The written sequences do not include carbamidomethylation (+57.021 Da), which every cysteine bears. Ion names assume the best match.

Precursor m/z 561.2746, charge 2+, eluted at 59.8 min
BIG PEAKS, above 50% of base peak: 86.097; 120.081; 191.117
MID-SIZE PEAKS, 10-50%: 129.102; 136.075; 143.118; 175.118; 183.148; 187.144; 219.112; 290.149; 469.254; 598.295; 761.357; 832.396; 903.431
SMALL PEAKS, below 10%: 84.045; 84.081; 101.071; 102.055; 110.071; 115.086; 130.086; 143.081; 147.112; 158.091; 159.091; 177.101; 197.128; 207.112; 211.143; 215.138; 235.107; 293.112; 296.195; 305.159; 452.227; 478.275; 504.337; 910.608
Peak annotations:
imm(F) 120.081
a2 191.117
b2 219.112
y7 903.431
imm(Y) 136.075
y5 761.357
y6 832.396
y1 175.118
b3 290.149
y3 469.254
y4 598.295
internal AA-CO 115.086
imm(E-H2O) 84.045
y2-NH3 305.159
internal YE 293.112
y1-NH3 158.091
imm(E) 102.055
internal AY-CO 207.112
internal AA 143.081
internal AY 235.107
Peptide: AFAAYEFFR - firm, 99%
Precursor mass error: +0.4 ppm; Share of listed intensity explained: 67%; Bond coverage: 6 of 8; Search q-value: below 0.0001; Protein match: Tryptophan-rich sensory protein (PTTT1_LOCUS48176, A0A8J9SI43); Species: Phaeodactylum tricornutum; Observed mass: 1120.535 Da; Residues the ladder does not order: A1-F2

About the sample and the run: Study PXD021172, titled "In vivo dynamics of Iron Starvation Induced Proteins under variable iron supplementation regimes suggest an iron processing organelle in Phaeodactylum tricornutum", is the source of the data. Sample source (organism): Phaeodactylum tricornutum. Digestion of the proteins employed trypsin. For these measurements the instrument was Q Exactive Plus.